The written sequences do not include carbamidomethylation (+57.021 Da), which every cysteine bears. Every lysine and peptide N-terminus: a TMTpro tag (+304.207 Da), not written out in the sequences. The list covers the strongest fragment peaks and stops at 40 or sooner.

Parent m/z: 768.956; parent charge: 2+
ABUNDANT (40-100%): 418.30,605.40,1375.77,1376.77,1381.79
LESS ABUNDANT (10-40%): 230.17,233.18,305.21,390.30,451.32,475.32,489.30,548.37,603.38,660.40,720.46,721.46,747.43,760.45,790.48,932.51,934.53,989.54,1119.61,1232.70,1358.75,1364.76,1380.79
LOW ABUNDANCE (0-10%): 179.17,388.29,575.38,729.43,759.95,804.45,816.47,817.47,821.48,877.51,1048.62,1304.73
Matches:
1) LGQGSGQGPK (99%)
Chemical formula: C54[13C]14H115N15[15N]4O20
Matched intensity: 49%
Bond coverage: 9 of 9
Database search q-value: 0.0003
Identified fragments:
305.21: tag ion
390.30: a1
418.30: b1
451.32: y1
475.32: b2
548.37: y2
575.38: a3
603.38: b3
605.40: y3
660.40: b4
747.43: b5
759.95: precursor-H2O^2
760.45: precursor-NH3^2
790.48: y5
804.45: b6
877.51: y6
932.51: b7
934.53: y7
989.54: b8
1119.61: y9

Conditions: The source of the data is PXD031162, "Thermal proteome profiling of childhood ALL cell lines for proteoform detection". Material from Homo sapiens was analysed. Recorded for this sample: material: cells; health: childhood B cell precursor acute lymphoblastic leukemia; extract: soluble protein after heat treatment; fraction: 57. Proteins were subjected to digestion with trypsin. Instrument and fragmentation method: Q Exactive HF, HCD.